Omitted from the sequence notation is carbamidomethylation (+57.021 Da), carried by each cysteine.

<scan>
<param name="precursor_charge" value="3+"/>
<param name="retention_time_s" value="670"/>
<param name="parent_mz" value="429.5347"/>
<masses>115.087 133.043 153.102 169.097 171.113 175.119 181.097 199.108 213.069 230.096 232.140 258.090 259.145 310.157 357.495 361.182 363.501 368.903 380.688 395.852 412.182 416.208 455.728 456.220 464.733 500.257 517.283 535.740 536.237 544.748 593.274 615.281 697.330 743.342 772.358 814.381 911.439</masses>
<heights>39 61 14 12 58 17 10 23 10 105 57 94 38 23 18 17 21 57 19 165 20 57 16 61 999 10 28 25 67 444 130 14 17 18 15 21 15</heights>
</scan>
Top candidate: TPCPAQDREGR
Certainty: 99%
PTMs: only the fixed ones | Formula: C50H83N19O19S | Bonds covered: 9 of 10 | Observed mass: 1285.582 Da | Residues the ladder does not order: Q6-D7
Matched peaks:
- imm C(cam), 133.043
- int. PA, 169.097
- a2, 171.113
- y1, 175.119
- y3++, 181.097
- b2, 199.108
- int. PC-CO, 230.096
- y2, 232.140
- int. PC, 258.090
- y4++, 259.145
- y8+++, 310.157
- y3, 361.182
- y9+++, 363.501
- y6++, 380.688
- y10+++, 395.852
- int. PAQD, 412.182
- y7++, 416.208
- y8-H2O++, 455.728
- y8-NH3++, 456.220
- y8++, 464.733
- y4-NH3, 500.257
- y4, 517.283
- y9-H2O++, 535.740
- y9-NH3++, 536.237
- y9++, 544.748
- y10++, 593.274
- y5-NH3, 615.281
- int. PAQDRE, 697.330
- y6-NH3, 743.342
- y7-NH3, 814.381
- y8-NH3, 911.439

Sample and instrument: The sample: run type: standard. The data were collected using HCD fragmentation. The peptides are synthetic standards.